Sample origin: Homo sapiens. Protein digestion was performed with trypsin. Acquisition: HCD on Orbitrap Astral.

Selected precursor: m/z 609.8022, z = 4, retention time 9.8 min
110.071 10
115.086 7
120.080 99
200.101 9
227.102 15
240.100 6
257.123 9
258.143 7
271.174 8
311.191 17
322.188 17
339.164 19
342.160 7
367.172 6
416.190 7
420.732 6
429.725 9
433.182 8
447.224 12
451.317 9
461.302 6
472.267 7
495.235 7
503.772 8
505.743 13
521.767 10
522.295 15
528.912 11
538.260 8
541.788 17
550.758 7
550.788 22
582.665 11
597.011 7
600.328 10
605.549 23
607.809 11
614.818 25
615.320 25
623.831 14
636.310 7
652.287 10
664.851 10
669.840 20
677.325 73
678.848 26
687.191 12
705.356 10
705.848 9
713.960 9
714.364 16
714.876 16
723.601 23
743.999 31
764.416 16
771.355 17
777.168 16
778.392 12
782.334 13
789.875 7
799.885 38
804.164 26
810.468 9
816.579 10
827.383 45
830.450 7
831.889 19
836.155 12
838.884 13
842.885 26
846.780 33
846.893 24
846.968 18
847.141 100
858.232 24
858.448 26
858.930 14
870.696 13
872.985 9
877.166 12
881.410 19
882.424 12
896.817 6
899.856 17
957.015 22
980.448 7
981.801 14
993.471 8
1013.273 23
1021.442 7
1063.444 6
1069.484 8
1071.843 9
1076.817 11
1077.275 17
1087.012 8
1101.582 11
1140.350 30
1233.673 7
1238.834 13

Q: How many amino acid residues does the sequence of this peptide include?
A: 18 residues in total.

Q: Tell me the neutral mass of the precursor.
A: 2435.180 Da; that is (m/z − 1.00728) times 4.

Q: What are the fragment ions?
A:
322.188: y2
677.325: y5
339.164: y5++
881.410: y7
789.875: y13++
461.302: b2
858.448: b5
429.725: b5++
550.788: b7++
614.818: b8++
678.848: b9++
714.364: b10++
778.392: b11++
993.471: b15++
541.788: b7-H2O++
669.840: b9-H2O++
705.356: b10-H2O++
705.848: b10-NH3++
830.450: a5
605.549: precursor-NH3++++
257.123: int(AQG)
110.071: Imm-H
120.080: Imm-F
615.320: b8++ M+1

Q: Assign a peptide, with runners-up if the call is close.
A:
  [TMTpro]-GVMEHLEQQAQGFPEEFR | secure

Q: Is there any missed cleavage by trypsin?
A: None.

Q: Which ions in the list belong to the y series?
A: y2, y5, y7 and y13.

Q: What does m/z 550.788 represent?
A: The peak at m/z 550.788 is assigned to b7++, which represents the first 7 residues (GVMEHLE), charge 2+.

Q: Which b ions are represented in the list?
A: b2, b5, b7, b8, b9, b10, b11 and b15.